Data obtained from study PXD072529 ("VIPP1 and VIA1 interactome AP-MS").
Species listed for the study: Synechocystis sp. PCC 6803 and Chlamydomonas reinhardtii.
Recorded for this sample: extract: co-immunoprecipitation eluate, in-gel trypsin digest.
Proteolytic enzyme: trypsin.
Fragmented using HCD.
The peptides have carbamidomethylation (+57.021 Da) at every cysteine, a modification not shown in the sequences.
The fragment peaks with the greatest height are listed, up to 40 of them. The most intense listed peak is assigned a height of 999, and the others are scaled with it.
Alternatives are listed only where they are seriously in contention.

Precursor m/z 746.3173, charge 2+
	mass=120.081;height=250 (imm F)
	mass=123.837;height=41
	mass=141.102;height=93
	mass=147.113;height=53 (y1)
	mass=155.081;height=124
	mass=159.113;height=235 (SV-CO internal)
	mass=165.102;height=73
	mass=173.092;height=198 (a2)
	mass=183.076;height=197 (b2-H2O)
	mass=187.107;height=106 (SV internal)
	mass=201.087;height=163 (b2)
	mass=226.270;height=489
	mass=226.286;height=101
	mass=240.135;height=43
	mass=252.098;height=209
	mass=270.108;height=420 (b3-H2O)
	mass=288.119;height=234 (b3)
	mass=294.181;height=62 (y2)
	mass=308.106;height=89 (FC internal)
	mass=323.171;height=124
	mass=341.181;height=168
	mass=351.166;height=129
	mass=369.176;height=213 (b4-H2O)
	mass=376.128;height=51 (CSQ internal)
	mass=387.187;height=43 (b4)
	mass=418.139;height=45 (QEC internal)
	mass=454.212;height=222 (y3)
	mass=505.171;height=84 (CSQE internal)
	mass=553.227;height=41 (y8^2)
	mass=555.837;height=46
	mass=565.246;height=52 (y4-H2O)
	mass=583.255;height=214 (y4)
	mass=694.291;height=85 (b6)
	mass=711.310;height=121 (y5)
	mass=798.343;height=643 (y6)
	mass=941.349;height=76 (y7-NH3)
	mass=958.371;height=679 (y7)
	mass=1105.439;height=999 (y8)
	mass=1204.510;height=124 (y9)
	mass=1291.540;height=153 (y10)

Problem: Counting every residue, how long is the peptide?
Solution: Length: 12 residues.

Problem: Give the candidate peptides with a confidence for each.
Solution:
#1 EASVFCSQECFK	0.99

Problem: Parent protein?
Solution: Methionine aminopeptidase (CHLRE_06g279750v5, A8J1Z0, Chlamydomonas reinhardtii), residues 34 to 45.

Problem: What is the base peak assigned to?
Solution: The peak at m/z 1105.439 belongs to y8, i.e. the last 8 residues (FCSQECFK), charge 1+.

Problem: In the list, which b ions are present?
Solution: b2, b3, b4 and b6.